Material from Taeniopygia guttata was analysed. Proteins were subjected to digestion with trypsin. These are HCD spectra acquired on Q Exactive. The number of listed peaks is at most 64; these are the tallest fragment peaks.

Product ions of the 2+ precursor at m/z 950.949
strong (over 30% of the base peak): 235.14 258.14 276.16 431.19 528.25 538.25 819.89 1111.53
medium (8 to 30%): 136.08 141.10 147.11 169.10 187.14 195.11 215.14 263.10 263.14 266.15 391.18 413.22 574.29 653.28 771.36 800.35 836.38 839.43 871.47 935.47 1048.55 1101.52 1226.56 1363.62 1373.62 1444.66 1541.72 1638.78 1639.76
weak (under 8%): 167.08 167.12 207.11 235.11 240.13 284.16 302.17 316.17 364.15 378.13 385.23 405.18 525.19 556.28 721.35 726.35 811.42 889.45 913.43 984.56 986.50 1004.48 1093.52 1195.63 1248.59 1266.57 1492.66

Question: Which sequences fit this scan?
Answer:
  YVPPAFDPTLFDFDEK [secure]

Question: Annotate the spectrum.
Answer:
y1: 147.11
y2: 276.16
y3: 391.18
y4: 538.25
y5: 653.28
y6: 800.35
y7: 913.43
y9: 1111.53
y10: 1226.56
y11: 1373.62
y12: 1444.66
y13: 1541.72
y13++: 771.36
y14: 1638.78
y14++: 819.89
b2: 263.14
y2-H2O: 258.14
y9-H2O: 1093.52
a2: 235.14
int. PA-CO: 141.10
int. PP-CO: 167.12
int. PA: 169.10
int. TL-CO: 187.14
int. PP: 195.11
int. TL: 215.14
int. FD-CO: 235.11
int. FD: 263.10
int. PPA: 266.15
int. PAF: 316.17
int. DFD: 378.13
int. PPAF: 413.22
int. PAFD: 431.19
int. FDFD: 525.19
int. PPAFD: 528.25
int. PTLFD: 574.29
int. PTLFDF: 721.35
imm Y: 136.08